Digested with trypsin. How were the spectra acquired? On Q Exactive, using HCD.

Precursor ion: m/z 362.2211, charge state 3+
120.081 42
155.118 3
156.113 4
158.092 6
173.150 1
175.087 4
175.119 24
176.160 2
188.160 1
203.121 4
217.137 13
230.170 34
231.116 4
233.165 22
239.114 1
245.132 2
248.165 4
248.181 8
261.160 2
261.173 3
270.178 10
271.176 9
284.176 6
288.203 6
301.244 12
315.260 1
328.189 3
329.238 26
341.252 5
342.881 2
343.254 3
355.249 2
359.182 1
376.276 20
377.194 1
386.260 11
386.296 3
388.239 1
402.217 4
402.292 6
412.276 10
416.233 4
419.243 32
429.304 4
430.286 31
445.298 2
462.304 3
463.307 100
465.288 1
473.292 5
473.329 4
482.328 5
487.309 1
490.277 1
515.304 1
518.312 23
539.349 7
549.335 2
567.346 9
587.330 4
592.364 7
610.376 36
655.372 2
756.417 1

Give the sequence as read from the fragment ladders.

In neutral form, the 3+ precursor at m/z 362.2211 has a mass of 1083.641 Da.

y ladder as read from the C-terminus, with water plus a proton (19.018) as the base:
y1 175.119: +156.101 = R
y2 288.203: +113.084 = L/I
y3 419.243: +131.040 = M
y4 518.312: +99.069 = V
y5 655.372: +137.060 = H
y6 756.417: +101.045 = T
End of the y ladder to MH+: 328.23 = V with the terminal +229.16

b ladder from the N-terminus, baseline proton = 1.007:
b1 329.238: +328.231 = V with the terminal +229.16
b2 430.286: +101.048 = T
b3 567.346: +137.060 = H

Match: (tmt)-VTHVMIR, calculated mass 1083.643 Da. The ladders do not distinguish L from I.

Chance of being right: 99%
Fragment matches:
mz,ion
230.170,whole tag
419.243,y3
430.286,b2
329.238,b1
175.119,y1
518.312,y4
301.244,a1
412.276,b2-H2O
567.346,b3
271.176,y2-NH3
539.349,a3
158.092,y1-NH3
288.203,y2
284.176,b3(2+)
402.292,a2
402.217,y3-NH3
328.189,y5(2+)
549.335,b3-H2O
655.372,y5
756.417,y6